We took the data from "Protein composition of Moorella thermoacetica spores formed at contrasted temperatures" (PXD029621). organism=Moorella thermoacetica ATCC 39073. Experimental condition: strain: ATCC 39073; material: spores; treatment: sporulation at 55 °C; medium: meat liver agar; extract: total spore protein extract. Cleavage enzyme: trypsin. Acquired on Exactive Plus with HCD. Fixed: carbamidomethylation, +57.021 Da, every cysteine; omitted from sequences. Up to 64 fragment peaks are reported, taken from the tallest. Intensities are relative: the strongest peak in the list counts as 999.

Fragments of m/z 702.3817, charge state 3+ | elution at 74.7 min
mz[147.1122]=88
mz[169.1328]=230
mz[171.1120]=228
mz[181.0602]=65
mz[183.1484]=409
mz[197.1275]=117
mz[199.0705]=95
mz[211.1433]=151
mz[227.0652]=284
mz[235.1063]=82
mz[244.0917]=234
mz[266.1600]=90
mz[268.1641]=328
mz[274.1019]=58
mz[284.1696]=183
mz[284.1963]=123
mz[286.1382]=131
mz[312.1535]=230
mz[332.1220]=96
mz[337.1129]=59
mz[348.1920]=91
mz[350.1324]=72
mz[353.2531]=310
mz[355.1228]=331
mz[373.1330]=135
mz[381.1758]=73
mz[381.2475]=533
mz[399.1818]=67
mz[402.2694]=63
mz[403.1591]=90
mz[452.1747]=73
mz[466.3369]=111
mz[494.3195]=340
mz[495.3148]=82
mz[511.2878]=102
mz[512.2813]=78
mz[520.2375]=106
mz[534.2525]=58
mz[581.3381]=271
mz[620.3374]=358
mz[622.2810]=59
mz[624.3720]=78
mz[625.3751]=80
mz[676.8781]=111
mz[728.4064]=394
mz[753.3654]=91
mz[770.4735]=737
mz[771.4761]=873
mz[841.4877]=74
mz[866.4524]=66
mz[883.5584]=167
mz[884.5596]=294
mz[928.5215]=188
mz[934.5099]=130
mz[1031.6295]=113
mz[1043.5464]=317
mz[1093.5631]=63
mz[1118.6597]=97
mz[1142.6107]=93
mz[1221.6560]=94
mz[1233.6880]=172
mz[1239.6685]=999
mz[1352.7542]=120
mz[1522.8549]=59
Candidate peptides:
1. EDQPIGIIPVDSLFSPIHK (0.99)
Modified residues: none | Elemental formula: C97H153N23O29 | Mass error: +1.3 ppm
Matched peaks: 147.1122 y1, 284.1696 y2, 581.3381 y5, 728.4064 y6, 841.4877 y7, 928.5215 y8, 1043.5464 y9, 1142.6107 y10, 1239.6685 y11, 620.3374 y11^2, 1352.7542 y12, 676.8781 y12^2, 1522.8549 y14, 373.1330 b3, 866.4524 b8, 266.1600 y2-18, 1221.6560 y11-18, 227.0652 b2-18, 355.1228 b3-18, 452.1747 b4-18, 622.2810 b6-18, 268.1641 internal-PIG, 284.1963 internal-IGI, 312.1535 internal-PVD, 348.1920 internal-SLF, 381.2475 internal-PIGI
Likely co-fragmented peptide: VADSFLPSLAAALK [z=2] - 171.1120 b2, 286.1382 b3, 402.2694 y4, 520.2375 b5, 770.4735 y8, 883.5584 y9